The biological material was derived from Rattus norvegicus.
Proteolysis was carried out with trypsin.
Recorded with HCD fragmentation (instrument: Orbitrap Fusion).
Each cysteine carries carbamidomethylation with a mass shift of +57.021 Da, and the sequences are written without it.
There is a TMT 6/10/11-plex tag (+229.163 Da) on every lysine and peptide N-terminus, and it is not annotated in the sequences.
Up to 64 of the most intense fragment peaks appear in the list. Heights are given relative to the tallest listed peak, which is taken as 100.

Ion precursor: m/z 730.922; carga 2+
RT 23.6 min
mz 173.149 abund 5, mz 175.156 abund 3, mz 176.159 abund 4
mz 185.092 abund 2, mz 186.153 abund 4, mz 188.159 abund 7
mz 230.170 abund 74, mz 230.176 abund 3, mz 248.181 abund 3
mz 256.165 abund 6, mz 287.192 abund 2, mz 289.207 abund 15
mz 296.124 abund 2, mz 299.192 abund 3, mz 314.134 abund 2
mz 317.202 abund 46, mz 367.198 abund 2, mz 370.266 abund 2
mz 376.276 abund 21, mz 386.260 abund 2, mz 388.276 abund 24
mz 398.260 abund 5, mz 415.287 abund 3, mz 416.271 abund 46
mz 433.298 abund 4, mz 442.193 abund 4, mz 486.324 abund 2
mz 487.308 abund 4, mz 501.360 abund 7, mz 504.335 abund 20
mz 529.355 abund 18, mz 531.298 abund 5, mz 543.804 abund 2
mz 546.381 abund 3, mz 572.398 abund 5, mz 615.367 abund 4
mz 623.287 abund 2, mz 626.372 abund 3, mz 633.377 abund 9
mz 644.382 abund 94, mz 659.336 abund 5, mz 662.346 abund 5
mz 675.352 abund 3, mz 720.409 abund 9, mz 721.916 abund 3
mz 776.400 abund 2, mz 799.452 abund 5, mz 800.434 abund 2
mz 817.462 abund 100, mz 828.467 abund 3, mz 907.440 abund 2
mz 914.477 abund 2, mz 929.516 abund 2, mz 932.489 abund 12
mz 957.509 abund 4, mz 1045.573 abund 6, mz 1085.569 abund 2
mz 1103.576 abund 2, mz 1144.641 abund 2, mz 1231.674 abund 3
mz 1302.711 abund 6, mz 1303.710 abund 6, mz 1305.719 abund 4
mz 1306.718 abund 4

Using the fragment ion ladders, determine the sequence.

The precursor at m/z 730.922 with charge 2+ has a neutral mass of 1459.829 Da.

The y series goes from the C-terminus, and its starting value is water plus a proton (19.018):
y1 376.276: +357.258 = K(+229.16)
y2 504.335: +128.059 = Q
y3 633.377: +129.042 = E
y4 720.409: +87.032 = S
y5 817.462: +97.053 = P
y6 932.489: +115.027 = D
y7 1045.573: +113.084 = L/I
y8 1144.641: +99.068 = V
Last y ion to whole peptide (MH+): 316.20 = S with the terminal +229.16

With a proton (1.007) as the starting point, the b ladder from the N-terminus reads:
b1 317.202: +316.195 = S with the terminal +229.16
b2 416.271: +99.069 = V
b3 529.355: +113.084 = L/I
b4 644.382: +115.027 = D
b6 828.467: +184.085 = perhaps P + S (order unknown)
b7 957.509: +129.042 = E
b8 1085.569: +128.060 = Q
MH+ minus water minus the last b ion: 357.26 = K(+229.16)

The peptide SVIDPSEQK is the match, with a theoretical mass of 1459.829 Da. The mass differences alone cannot distinguish L from I.

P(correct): 0.99
Ions assigned: 376.28 = y1 | 504.34 = y2 | 633.38 = y3 | 720.41 = y4 | 817.46 = y5 | 932.49 = y6 | 1045.57 = y7 | 1144.64 = y8 | 317.20 = b1 | 416.27 = b2 | 529.36 = b3 | 644.38 = b4 | 828.47 = b6 | 957.51 = b7 | 1085.57 = b8 | 486.32 = y2-H2O | 487.31 = y2-NH3 | 615.37 = y3-H2O | 799.45 = y5-H2O | 800.43 = y5-NH3 | 914.48 = y6-H2O | 398.26 = b2-H2O | 626.37 = b4-H2O | 289.21 = a1 | 388.28 = a2 | 501.36 = a3 | 929.52 = a7 | 721.92 = prec-H2O++ | 185.09 = PS internal | 296.12 = PSE-H2O internal | 314.13 = PSE internal | 442.19 = PSEQ internal | 230.17 = intact tag